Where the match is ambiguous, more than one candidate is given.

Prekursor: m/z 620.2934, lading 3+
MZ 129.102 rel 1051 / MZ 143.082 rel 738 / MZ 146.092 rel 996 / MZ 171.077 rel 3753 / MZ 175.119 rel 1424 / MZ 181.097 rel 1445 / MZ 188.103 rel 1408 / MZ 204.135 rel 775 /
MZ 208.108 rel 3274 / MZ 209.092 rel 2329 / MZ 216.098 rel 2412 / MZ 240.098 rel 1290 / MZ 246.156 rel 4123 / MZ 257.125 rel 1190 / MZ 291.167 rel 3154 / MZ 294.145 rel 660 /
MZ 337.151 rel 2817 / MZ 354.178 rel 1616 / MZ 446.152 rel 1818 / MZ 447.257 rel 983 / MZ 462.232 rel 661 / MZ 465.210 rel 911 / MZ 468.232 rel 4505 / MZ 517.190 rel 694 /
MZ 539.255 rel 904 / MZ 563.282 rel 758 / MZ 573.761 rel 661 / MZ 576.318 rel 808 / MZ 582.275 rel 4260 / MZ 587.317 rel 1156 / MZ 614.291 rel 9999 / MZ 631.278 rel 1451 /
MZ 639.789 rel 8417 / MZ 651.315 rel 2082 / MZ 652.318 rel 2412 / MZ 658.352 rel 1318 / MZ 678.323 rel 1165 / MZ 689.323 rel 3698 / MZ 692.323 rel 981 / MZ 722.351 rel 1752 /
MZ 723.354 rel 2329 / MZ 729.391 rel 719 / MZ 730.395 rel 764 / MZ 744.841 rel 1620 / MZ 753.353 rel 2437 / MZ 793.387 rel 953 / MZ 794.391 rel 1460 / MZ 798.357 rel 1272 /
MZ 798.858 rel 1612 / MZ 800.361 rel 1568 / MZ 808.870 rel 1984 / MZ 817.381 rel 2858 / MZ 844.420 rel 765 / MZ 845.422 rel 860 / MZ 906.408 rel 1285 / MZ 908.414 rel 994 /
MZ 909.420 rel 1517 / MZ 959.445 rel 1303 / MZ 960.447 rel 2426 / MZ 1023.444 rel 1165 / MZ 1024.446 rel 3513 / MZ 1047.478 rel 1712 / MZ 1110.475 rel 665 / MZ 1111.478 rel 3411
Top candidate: QPQQVN(deam)NNSRETSEAR 0.80 or QPQQVNNN(deam)SRETSEAR 0.15
Measured neutral mass: 1857.858 Da
Ion assignments, taking the likeliest candidate:
y1+	175.119
y3++	188.103
b2-H2O+	208.108
b2-NH3+	209.092
y2+	246.156
int. QQ	257.125
b3-NH3+	337.151
b3+	354.178
y4+	462.232
b4-NH3+	465.210
y8++	468.232
y5+	563.282
y10-NH3++	573.761
y10++	582.275
prec-H2O+++	614.291
y11-NH3++	631.278
y11++	639.789
b6-H2O+	678.323
y12++	689.323
y6+	692.323
y13-NH3++	744.841
y13++	753.353
b14-H2O++	798.357
b14-H2O++ isotope	798.858
y14-NH3++	808.870
y14++	817.381
b8-H2O+	906.408

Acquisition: Sample species: Borreliella burgdorferi. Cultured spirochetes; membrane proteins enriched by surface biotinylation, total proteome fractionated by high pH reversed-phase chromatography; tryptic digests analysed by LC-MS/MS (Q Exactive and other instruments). Recorded for this sample: run type: fraction series; strain: B31-5A4; extract: total proteome, high pH reversed-phase fractionation; fraction: fraction 5.